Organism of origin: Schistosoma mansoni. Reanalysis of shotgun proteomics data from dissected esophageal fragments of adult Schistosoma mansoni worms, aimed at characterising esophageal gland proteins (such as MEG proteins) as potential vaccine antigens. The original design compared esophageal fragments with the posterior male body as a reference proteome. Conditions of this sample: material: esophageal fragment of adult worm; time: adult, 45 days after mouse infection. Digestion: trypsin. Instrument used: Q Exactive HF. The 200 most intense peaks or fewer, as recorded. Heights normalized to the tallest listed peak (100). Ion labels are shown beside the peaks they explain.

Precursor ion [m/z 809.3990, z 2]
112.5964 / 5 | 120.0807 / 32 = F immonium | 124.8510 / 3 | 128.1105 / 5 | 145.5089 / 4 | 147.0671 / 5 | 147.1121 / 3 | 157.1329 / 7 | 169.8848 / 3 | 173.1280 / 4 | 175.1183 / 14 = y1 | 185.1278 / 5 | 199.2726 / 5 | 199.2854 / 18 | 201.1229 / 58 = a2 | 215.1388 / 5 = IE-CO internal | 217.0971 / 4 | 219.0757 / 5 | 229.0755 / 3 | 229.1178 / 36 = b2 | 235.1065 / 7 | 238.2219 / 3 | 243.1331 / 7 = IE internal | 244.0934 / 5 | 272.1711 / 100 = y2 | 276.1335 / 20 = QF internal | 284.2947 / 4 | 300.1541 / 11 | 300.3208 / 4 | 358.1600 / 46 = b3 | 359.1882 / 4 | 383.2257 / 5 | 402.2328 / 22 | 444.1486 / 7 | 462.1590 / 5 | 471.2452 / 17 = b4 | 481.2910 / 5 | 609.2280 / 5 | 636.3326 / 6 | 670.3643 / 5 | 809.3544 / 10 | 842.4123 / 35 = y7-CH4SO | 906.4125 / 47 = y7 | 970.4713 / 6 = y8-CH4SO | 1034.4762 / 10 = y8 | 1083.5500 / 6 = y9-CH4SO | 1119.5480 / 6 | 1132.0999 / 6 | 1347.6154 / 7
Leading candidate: DIEIIQPQFM(ox)DPR (99%)
Modified residues: oxidation on M10; Calculated monoisotopic mass: 1616.7868 Da; Precursor mass error: -2.1 ppm; Source protein: Hemicentin-1 (A0A5K4FDL1); Protein positions: 2272-2284; Order taken from the database: D1-I2, P7-D11